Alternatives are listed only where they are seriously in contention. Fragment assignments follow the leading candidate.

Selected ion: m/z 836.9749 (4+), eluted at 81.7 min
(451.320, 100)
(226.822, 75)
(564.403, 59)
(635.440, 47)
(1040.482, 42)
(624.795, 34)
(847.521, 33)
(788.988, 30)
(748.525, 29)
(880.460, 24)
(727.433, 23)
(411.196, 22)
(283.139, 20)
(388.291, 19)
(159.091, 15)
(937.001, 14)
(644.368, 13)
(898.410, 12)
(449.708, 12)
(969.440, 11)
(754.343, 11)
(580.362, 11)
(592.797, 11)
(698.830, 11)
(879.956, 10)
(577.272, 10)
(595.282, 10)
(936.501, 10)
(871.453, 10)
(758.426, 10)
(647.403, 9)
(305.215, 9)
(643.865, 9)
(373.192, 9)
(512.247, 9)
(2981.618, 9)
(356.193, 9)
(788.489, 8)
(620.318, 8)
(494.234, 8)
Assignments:
y1 +K(+304.21) 451.32
y2 +L 564.40
y3 +A 635.44
y4 +L 748.53
b5 847.52
b9++ 643.87
b13++ 879.96
b14++ +I 936.50
int PGQ 283.14
int PGQQ 411.20
int PGQQT 512.25
int VDK(+304.21) 647.40
tag ion 305.22
b9++ 13C 644.37
b14++ 13C 937.00
Interpretation: SLVDK(+304.21)PENVEVDEIPGQQTTLLALK(+304.21), 90%
Chemical formula: C136[13C]14H252N32[15N]4O48 | Calculated mass: 3343.8736 Da | Share of listed intensity explained: 48% | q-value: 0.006 | Species: Bdellovibrio bacteriovorus | Measured neutral mass: 3343.870 Da | Order not fixed by the main ion series: S1-K5, P6-V9, E10-E13, P15-L21

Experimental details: Proteolytic enzyme: trypsin. Data were collected on Orbitrap Fusion Lumos.